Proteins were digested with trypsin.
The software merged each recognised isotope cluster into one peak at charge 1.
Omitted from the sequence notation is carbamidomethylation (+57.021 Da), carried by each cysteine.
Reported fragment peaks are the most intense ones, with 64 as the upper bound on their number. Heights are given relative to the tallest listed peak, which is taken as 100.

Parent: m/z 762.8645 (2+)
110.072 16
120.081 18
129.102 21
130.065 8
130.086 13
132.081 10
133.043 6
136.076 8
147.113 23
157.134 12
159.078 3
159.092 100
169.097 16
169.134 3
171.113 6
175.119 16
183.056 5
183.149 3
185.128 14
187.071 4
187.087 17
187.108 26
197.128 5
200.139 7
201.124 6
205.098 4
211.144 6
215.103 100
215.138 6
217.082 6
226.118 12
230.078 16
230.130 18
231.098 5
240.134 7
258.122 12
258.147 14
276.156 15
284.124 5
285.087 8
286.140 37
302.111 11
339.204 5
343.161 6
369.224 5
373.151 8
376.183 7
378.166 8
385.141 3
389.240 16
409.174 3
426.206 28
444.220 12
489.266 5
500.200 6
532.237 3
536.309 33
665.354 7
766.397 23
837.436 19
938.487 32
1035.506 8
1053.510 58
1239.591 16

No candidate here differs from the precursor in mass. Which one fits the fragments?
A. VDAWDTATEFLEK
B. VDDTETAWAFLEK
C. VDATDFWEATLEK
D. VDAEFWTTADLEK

VDAWDTATEFLEK (A). Matched b and y ions: 12 for A, 5 for B, 6 for C and 6 for D.

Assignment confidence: almost certain, 99%
Fragment annotation:
120.081  immonium F
129.102  y1-H2O
130.086  y1-NH3
147.113  y1
159.078  internal DA-CO
159.092  immonium W
187.071  internal DA
187.108  a2
215.103  b2
217.082  internal DT
230.130  internal AW-CO
231.098  internal TE
258.122  internal AW
258.147  a3
276.156  y2
286.140  b3
302.111  internal WD
373.151  internal DAW
378.166  internal TEF
389.240  y3
536.309  y4
665.354  y5
766.397  y6
837.436  y7
938.487  y8
1035.506  y9-H2O
1053.510  y9
1239.591  y10